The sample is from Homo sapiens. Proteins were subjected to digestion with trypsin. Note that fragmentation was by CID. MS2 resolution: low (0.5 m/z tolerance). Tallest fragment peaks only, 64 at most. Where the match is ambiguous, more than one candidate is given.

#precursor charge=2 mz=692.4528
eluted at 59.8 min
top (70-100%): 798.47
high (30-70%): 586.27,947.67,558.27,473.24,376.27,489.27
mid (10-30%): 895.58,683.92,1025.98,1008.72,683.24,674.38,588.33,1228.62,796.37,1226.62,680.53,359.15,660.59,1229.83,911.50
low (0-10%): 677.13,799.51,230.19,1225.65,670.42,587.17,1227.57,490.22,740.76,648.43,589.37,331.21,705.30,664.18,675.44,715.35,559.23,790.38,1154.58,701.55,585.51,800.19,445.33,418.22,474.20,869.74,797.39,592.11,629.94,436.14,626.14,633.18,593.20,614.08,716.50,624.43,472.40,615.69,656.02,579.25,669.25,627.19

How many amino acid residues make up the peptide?
The peptide has 8 residues.

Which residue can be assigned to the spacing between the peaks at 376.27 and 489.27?
The spacing comes out at 113.00. That corresponds to leucine or isoleucine (L/I), residue mass 113.08.

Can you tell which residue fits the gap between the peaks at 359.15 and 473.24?
The gap amounts to 114.09; the matching residue is asparagine (N) at residue mass 114.04.

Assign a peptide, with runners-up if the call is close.
[+229.1629]-ENLPLVLK[+229.1629], 0.99

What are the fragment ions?
* 331.21 = a1
* 359.15 = b1
* 376.27 = y1
* 445.33 = a2
* 472.40 = y2-NH3
* 473.24 = b2
* 474.20 = b2 13C
* 489.27 = y2
* 490.22 = y2 13C
* 558.27 = a3
* 586.27 = b3
* 587.17 = b3 13C
* 588.33 = y3
* 589.37 = y3 13C
* 701.55 = y4
* 796.37 = b5
* 797.39 = b5 13C
* 798.47 = y5
* 799.51 = y5 13C
* 895.58 = b6
* 911.50 = y6
* 1008.72 = b7 or y7-NH3

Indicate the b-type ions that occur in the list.
b1, b2, b3, b5 and b6.

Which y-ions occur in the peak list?
y1, y2, y3, y4, y5 and y6.

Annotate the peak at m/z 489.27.
The peak at m/z 489.27 is assigned to y2, which represents the last 2 residues (LK), charge 1+.

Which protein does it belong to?
ATP-binding cassette sub-family C member 5 (ABCC5, O15440), residues 1204 to 1211.